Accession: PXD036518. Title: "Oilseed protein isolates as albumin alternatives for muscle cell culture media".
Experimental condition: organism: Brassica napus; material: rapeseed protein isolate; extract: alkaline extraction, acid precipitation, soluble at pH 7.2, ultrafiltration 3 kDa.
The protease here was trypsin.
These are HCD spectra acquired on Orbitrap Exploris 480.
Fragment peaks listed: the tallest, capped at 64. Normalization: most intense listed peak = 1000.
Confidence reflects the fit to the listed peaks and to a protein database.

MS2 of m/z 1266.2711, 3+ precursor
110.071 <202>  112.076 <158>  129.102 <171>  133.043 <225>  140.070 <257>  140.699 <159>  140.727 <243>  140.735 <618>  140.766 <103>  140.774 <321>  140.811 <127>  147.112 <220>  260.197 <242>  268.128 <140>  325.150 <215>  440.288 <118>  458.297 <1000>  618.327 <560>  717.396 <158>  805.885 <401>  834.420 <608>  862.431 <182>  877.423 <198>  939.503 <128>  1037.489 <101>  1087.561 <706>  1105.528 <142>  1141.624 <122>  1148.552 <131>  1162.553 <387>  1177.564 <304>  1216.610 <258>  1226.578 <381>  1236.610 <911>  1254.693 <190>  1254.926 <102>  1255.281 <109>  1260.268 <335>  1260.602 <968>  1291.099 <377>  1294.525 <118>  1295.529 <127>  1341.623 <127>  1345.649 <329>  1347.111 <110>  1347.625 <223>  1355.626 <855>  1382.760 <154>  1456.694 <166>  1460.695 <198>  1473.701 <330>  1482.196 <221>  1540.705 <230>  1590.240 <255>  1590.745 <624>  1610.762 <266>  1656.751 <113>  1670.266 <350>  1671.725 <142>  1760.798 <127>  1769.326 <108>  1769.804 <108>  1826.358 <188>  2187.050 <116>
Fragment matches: 147.112 -> y1 +K, 260.197 -> y2 +L, 458.297 -> y4 +PT, 618.327 -> y5 +C[Carbamidomethyl], 717.396 -> y6 +V, 877.423 -> y7 +C[Carbamidomethyl], 1087.561 -> y9 +PL, 1216.610 -> y10 +E, 1345.649 -> y11 +E, 1473.701 -> y12 +Q, 1610.762 -> y13 +H, 805.885 -> y13++, 862.431 -> y14++ +L, 1482.196 -> y24++, 140.070 -> b1 +[Acetyl]-P, 268.128 -> b2 +Q, 325.150 -> b3 +G, 834.420 -> b7, 1254.693 -> b11, 1382.760 -> b12 +Q, 1037.489 -> b17++, 2187.050 -> b18 +L, 1162.553 -> b19++ +H, 1226.578 -> b20++ +Q, 1291.099 -> b21++ +E, 1355.626 -> b22++ +E, 1460.695 -> b24++ +PL, 1540.705 -> b25++ +C[Carbamidomethyl], 1590.240 -> b26++ +V, 1670.266 -> b27++ +C[Carbamidomethyl], 129.102 -> y1-H2O, 440.288 -> y4-H2O, 1347.111 -> b22-NH3++, 1760.798 -> b29-NH3++, 112.076 -> a1, 1260.268 -> parent-H2O+++, 1260.602 -> parent-NH3+++, 110.071 -> immonium H, 133.043 -> immonium C(cam), 1347.625 -> b22-NH3++ isotope, 1590.745 -> b26++ isotope
What it could be:
1. [Acetyl]-PQGPQQRPPLLQQC[Carbamidomethyl]C[Carbamidomethyl]NELHQEEPLC[Carbamidomethyl]VC[Carbamidomethyl]PTLK (prob. 99%)
Chemical formula: C160H258N48O51S4
Precursor mass error: -1.0 ppm
Bonds covered: 18 of 30
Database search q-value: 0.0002
Measured neutral mass: 3795.791 Da
Residues the ladder does not order: P4-R7, P8-L11, Q13-E17, P23-L24, P28-T29